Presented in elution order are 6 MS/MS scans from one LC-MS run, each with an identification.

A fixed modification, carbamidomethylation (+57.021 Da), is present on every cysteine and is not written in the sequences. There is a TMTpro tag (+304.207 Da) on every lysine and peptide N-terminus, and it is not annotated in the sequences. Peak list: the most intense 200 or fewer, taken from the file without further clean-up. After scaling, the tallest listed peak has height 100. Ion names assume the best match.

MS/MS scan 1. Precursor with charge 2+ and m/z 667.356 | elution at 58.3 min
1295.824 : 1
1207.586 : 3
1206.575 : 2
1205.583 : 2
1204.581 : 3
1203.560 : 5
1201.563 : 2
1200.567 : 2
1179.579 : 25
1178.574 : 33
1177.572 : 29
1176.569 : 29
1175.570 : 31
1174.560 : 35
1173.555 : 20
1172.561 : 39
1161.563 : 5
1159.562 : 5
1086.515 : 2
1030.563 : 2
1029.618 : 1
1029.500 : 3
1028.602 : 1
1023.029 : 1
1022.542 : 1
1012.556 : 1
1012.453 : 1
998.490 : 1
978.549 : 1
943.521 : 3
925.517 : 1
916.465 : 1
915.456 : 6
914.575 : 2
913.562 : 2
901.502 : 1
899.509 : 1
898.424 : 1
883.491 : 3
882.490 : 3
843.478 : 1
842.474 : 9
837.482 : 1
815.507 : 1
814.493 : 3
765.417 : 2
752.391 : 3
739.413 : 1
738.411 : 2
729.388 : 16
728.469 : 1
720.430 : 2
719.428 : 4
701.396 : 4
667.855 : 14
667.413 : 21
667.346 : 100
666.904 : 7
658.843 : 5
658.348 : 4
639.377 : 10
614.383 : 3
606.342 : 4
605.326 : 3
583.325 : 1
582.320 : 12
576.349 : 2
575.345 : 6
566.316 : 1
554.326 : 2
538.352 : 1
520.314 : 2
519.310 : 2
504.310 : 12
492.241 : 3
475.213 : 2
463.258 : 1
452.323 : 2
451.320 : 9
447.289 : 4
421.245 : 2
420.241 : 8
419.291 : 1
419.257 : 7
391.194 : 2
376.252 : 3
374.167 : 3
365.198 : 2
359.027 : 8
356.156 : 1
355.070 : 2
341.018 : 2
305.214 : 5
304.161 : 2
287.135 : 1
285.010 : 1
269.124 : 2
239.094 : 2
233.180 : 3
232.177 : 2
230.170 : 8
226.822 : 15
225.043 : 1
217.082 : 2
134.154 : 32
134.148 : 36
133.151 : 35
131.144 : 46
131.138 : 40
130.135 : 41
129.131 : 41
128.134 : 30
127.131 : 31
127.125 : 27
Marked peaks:
- 304.16: y2
- 391.19: y3
- 492.24: y4
- 605.33: y5
- 752.39: y6
- 915.46: y7
- 419.26: b1
- 582.32: b2
- 729.39: b3
- 842.47: b4
- 943.52: b5
- 287.14: y2-NH3
- 374.17: y3-NH3
- 475.21: y4-NH3
- 898.42: y7-NH3
- 925.52: b5-H2O
- 554.33: a2
- 701.40: a3
- 658.35: prec-H2O++
- 658.84: prec-NH3++
- 305.21: cleaved tag
- 127.13: reporter ion
- 127.13: reporter ion
- 128.13: reporter ion
- 129.13: reporter ion
- 130.14: reporter ion
- 131.14: reporter ion
- 131.14: reporter ion
- 133.15: reporter ion
- 134.15: reporter ion
- 134.15: reporter ion
- 583.33: b2 isotope
- 843.48: b4 isotope
- 916.47: y7 isotope
Suggested sequence: NYFLTSER - 0.99

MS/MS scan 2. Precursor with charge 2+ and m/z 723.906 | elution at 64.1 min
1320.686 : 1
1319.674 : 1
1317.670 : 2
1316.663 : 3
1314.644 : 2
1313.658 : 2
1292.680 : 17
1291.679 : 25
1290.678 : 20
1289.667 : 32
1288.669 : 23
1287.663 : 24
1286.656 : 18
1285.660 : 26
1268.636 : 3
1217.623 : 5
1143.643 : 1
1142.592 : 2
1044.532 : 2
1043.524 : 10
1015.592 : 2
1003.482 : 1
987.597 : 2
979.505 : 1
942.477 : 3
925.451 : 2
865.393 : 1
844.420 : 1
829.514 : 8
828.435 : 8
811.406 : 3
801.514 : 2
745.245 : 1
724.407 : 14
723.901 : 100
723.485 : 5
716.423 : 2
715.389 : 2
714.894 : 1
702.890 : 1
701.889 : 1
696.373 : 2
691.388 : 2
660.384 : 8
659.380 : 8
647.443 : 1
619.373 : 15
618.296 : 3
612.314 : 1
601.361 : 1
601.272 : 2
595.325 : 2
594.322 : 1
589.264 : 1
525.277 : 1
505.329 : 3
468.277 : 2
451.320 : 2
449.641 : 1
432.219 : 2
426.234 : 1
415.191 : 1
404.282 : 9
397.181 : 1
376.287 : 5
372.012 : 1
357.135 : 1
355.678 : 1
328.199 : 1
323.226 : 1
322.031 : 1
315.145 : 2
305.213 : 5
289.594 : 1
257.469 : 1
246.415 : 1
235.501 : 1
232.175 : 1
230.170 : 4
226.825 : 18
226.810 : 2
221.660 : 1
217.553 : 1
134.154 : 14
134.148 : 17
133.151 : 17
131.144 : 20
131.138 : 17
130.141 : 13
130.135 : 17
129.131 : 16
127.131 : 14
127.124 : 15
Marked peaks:
- 432.22: y3
- 618.30: y4
- 828.44: y6
- 942.48: y7
- 1043.52: y8
- 404.28: b1
- 505.33: b2
- 619.37: b3
- 716.42: b4
- 829.51: b5
- 1015.59: b6
- 1143.64: b7
- 415.19: y3-NH3
- 601.27: y4-NH3
- 811.41: y6-NH3
- 925.45: y7-NH3
- 601.36: b3-H2O
- 376.29: a1
- 801.51: a5
- 987.60: a6
- 714.89: prec-H2O++
- 715.39: prec-NH3++
- 723.90: prec++
- 426.23: internal-TNPL
- 525.28: internal-PLWQ
- 305.21: cleaved tag
- 127.12: reporter ion
- 127.13: reporter ion
- 129.13: reporter ion
- 130.14: reporter ion
- 130.14: reporter ion
- 131.14: reporter ion
- 131.14: reporter ion
- 133.15: reporter ion
- 134.15: reporter ion
- 134.15: reporter ion
- 724.41: prec++ isotope
- 1044.53: y8 isotope
Suggested sequence: VTNPLWQER - 0.99

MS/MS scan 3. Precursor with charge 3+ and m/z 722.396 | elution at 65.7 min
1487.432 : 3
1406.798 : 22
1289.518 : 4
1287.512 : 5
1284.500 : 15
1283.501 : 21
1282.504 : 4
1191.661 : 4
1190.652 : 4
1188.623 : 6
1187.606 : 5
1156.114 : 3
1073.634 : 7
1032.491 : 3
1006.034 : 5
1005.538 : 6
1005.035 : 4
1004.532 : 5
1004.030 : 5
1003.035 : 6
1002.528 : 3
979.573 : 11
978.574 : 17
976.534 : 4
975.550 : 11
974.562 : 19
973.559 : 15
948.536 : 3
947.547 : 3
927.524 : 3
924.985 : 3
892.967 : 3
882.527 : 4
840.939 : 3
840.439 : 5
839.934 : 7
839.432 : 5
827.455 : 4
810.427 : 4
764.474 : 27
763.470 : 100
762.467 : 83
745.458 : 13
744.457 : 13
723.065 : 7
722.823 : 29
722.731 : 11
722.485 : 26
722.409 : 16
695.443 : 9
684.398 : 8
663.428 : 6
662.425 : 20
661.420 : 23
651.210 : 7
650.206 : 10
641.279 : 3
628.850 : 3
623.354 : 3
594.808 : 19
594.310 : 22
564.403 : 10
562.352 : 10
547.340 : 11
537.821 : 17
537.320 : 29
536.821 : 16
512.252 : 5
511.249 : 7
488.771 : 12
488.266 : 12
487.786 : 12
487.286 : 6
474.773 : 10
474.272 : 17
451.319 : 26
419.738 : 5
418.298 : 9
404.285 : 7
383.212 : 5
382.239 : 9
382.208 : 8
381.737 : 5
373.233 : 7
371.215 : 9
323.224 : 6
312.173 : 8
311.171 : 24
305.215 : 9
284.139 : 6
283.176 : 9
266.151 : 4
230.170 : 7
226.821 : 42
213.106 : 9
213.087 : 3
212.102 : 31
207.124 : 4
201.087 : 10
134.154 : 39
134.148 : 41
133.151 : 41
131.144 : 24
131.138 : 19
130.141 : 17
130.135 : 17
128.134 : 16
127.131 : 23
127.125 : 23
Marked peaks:
- 451.32: y1
- 564.40: y2
- 695.44: y3
- 978.57: y5
- 1190.65: y7
- 418.30: b1
- 547.34: b2
- 684.40: b3
- 371.22: b4++
- 419.74: b5++
- 488.27: b6++
- 1187.61: b8
- 594.31: b8++
- 305.22: cleaved tag
- 127.13: reporter ion
- 127.13: reporter ion
- 128.13: reporter ion
- 130.14: reporter ion
- 130.14: reporter ion
- 131.14: reporter ion
- 131.14: reporter ion
- 133.15: reporter ion
- 134.15: reporter ion
- 134.15: reporter ion
- 488.77: b6++ isotope
- 594.81: b8++ isotope
- 979.57: y5 isotope
- 1191.66: y7 isotope
Suggested sequence: LEHGPHPDPWMLK - 0.99

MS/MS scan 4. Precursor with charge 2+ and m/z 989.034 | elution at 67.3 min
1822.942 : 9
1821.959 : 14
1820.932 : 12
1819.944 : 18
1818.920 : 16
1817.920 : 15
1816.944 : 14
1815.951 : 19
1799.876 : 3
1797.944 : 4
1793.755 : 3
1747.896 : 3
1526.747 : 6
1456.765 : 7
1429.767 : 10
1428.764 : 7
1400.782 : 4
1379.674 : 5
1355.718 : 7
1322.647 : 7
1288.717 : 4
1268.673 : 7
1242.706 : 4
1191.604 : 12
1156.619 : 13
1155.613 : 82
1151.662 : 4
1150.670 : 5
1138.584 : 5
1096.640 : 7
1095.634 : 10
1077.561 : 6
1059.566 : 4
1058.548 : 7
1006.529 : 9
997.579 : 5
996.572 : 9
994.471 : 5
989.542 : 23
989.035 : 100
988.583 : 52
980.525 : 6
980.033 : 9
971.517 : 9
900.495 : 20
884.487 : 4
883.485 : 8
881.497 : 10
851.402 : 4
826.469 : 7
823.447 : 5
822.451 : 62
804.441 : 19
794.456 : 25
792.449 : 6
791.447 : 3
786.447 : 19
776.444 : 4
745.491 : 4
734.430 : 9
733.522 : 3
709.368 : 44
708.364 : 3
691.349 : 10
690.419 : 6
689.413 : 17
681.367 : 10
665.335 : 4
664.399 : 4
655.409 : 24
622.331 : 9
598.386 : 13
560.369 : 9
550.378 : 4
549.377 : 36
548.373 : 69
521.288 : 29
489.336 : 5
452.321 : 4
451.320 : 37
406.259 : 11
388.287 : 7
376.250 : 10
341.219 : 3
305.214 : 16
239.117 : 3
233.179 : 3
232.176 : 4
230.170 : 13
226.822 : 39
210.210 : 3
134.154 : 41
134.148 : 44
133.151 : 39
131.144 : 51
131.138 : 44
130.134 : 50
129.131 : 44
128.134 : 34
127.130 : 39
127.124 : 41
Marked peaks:
- 451.32: y1
- 598.39: y2
- 655.41: y3
- 786.45: y4
- 900.50: y5
- 971.52: y6
- 1058.55: y7
- 1155.61: y8
- 1268.67: y9
- 1355.72: y10
- 1456.77: y11
- 406.26: b1
- 521.29: b2
- 622.33: b3
- 709.37: b4
- 822.45: b5
- 1006.53: b7
- 1077.56: b8
- 1191.60: b9
- 1322.65: b10
- 1379.67: b11
- 1526.75: b12
- 1138.58: y8-NH3
- 691.35: b4-H2O
- 804.44: b5-H2O
- 1059.57: b8-H2O
- 681.37: a4
- 794.46: a5
- 980.03: prec-H2O++
- 989.04: prec++
- 305.21: cleaved tag
- 127.12: reporter ion
- 127.13: reporter ion
- 128.13: reporter ion
- 129.13: reporter ion
- 130.13: reporter ion
- 131.14: reporter ion
- 131.14: reporter ion
- 133.15: reporter ion
- 134.15: reporter ion
- 134.15: reporter ion
- 452.32: y1 isotope
- 989.54: prec++ isotope
- 1156.62: y8 isotope
Suggested sequence: TDTSLPSANMGFK - 0.99
Probably co-isolated: ALAEHGIVFGEPK [z=2] - b2 489.34, y2 548.37, b3 560.37, b4 689.41, y4 734.43, b5 826.47, y5 881.50, b7 996.57, y8 1150.67, b9 1242.71

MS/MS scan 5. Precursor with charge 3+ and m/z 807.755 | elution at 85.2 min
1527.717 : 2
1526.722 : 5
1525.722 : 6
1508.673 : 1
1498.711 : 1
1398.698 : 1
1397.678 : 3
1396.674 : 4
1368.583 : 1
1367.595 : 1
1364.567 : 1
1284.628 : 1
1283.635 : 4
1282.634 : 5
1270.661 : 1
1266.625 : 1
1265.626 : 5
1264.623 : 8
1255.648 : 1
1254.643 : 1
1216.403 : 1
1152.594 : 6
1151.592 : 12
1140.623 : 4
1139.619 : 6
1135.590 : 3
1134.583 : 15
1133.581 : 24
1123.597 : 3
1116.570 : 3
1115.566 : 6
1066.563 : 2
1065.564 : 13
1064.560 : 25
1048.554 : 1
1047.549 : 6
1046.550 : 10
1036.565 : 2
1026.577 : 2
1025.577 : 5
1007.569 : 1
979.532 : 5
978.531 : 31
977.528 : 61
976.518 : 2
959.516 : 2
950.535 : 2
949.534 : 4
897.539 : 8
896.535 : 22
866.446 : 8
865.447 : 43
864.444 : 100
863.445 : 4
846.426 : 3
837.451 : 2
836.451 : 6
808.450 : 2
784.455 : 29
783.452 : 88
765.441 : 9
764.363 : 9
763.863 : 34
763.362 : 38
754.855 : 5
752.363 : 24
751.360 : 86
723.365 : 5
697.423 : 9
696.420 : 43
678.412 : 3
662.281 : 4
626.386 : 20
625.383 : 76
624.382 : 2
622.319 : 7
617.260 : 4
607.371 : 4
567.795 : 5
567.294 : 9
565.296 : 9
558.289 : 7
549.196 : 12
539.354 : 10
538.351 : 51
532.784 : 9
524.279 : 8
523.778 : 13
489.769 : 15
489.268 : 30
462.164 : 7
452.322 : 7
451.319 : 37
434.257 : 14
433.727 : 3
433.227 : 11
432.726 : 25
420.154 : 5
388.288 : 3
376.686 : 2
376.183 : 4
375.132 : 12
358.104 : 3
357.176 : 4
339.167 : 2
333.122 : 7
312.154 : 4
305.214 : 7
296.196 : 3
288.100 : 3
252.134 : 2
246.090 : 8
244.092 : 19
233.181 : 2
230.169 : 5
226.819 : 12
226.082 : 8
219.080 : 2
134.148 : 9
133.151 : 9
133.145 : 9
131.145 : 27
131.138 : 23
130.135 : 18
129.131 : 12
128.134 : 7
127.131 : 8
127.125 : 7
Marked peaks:
- 451.32: y1
- 538.35: y2
- 625.38: y3
- 696.42: y4
- 783.45: y5
- 896.54: y6
- 1025.58: y7
- 1139.62: y8
- 1270.66: y9
- 434.26: b1
- 565.30: b2
- 622.32: b3
- 751.36: b4
- 864.44: b5
- 977.53: b6
- 1064.56: b7
- 1151.59: b8
- 1282.63: b9
- 1396.67: b10
- 1525.72: b11
- 607.37: y3-H2O
- 678.41: y4-H2O
- 765.44: y5-H2O
- 1007.57: y7-H2O
- 846.43: b5-H2O
- 959.52: b6-H2O
- 1046.55: b7-H2O
- 1133.58: b8-H2O
- 1264.62: b9-H2O
- 723.37: a4
- 836.45: a5
- 949.53: a6
- 1036.57: a7
- 1123.60: a8
- 1254.64: a9
- 219.08: internal-SM
- 226.08: internal-NE-H2O
- 244.09: internal-NE
- 246.09: internal-MN
- 333.12: internal-SMN
- 339.17: internal-NEI-H2O
- 357.18: internal-NEI
- 375.13: internal-MNE
- 420.15: internal-SSMN
- 462.16: internal-SMNE
- 305.21: cleaved tag
- 127.13: reporter ion
- 127.13: reporter ion
- 128.13: reporter ion
- 129.13: reporter ion
- 130.14: reporter ion
- 131.14: reporter ion
- 131.15: reporter ion
- 133.15: reporter ion
- 133.15: reporter ion
- 134.15: reporter ion
- 452.32: y1 isotope
- 539.35: y2 isotope
- 626.39: y3 isotope
- 697.42: y4 isotope
- 752.36: b4 isotope
- 784.46: y5 isotope
- 837.45: a5 isotope
- 865.45: b5 isotope
- 866.45: b5 2nd isotope
- 897.54: y6 isotope
- 950.54: a6 isotope
- 978.53: b6 isotope
- 979.53: b6 2nd isotope
- 1026.58: y7 isotope
- 1047.55: b7-H2O isotope
- 1048.55: b7-H2O 2nd isotope
- 1065.56: b7 isotope
- 1066.56: b7 2nd isotope
- 1134.58: b8-H2O isotope
- 1135.59: b8-H2O 2nd isotope
- 1140.62: y8 isotope
- 1152.59: b8 isotope
- 1255.65: a9 isotope
- 1265.63: b9-H2O isotope
- 1266.63: b9-H2O 2nd isotope
- 1283.64: b9 isotope
- 1284.63: b9 2nd isotope
- 1397.68: b10 isotope
- 1526.72: b11 isotope
- 1527.72: b11 2nd isotope
Suggested sequence: EMGELLSSMNEISASSK - 0.99

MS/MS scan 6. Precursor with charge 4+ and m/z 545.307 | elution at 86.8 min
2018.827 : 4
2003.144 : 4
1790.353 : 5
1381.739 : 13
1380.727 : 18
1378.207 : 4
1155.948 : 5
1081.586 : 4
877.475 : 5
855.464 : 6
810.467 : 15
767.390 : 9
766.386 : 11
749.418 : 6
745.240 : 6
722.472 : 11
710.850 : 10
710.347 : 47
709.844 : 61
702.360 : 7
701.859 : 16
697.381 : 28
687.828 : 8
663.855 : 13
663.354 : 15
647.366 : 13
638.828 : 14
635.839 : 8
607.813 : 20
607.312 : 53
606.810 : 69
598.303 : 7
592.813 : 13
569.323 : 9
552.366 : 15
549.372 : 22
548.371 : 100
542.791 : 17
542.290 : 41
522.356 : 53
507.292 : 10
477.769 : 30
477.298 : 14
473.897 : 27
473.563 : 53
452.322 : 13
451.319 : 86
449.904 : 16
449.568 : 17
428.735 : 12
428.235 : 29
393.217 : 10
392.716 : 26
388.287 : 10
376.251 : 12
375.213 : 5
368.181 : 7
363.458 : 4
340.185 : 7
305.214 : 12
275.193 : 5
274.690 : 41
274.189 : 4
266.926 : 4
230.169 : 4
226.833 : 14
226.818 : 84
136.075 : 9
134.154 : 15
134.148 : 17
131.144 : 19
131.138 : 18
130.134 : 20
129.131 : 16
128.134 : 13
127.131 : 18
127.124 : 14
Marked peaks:
- 451.32: y1
- 522.36: y2
- 722.47: y4
- 647.37: b3
- 392.72: b4++
- 855.46: b5
- 428.24: b5++
- 477.77: b6++
- 542.29: b7++
- 606.81: b8++
- 663.35: b9++
- 598.30: b8-NH3++
- 305.21: cleaved tag
- 127.12: reporter ion
- 127.13: reporter ion
- 128.13: reporter ion
- 129.13: reporter ion
- 130.13: reporter ion
- 131.14: reporter ion
- 131.14: reporter ion
- 134.15: reporter ion
- 134.15: reporter ion
- 393.22: b4++ isotope
- 428.74: b5++ isotope
- 452.32: y1 isotope
- 542.79: b7++ isotope
- 607.31: b8++ isotope
- 607.81: b8++ 2nd isotope
- 663.86: b9++ isotope
Suggested sequence: EVNHAVEEIMSLAK - 0.99

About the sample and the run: The sample was prepared from Bdellovibrio bacteriovorus HD100. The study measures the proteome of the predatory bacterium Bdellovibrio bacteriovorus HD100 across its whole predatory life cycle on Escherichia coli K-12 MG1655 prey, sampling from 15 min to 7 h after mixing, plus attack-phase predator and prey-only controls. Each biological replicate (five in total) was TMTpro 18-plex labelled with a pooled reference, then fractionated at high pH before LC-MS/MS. Recorded for this sample: strain: HD100 and K-12 MG1655; material: cell pellet; genotype: wild type; medium: Ca/HEPES buffer. The protease here was trypsin. Instrument | Orbitrap Fusion Lumos.